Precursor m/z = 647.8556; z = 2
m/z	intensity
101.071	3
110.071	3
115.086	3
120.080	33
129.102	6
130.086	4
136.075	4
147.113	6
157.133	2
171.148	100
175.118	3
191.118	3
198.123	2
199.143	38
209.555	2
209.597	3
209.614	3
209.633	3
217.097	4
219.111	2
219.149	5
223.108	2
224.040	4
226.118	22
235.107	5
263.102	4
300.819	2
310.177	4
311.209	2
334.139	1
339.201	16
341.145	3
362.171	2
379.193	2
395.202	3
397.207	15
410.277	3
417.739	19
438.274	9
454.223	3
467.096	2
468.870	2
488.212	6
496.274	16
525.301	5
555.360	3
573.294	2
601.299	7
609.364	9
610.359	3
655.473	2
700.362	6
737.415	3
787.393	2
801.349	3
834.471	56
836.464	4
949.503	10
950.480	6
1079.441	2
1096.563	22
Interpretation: VVFDPQIVSYK (firm, 98%)
Mods: none | Precursor error: -0.2 ppm
Fragment annotation: imm. Q = 101.071, imm. F = 120.080, y1-H2O = 129.102, y1-NH3 = 130.086, imm. Y = 136.075, y1 = 147.113, a2 = 171.148, PQ-CO internal = 198.123, b2 = 199.143, PQ internal = 226.118, FD-CO internal = 235.107, FD internal = 263.102, y2 = 310.177, PQI internal = 339.201, DPQ internal = 341.145, VFD internal = 362.171, y3-H2O = 379.193, y3 = 397.207, y7^2 = 417.739, FDPQ internal = 488.212, y4 = 496.274, PQIVS internal = 525.301, y5 = 609.364, y6 = 737.415, y7 = 834.471, y8 = 949.503, y9 = 1096.563

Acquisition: The proteins had been digested by trypsin. Note that the instrument was Q Exactive HF.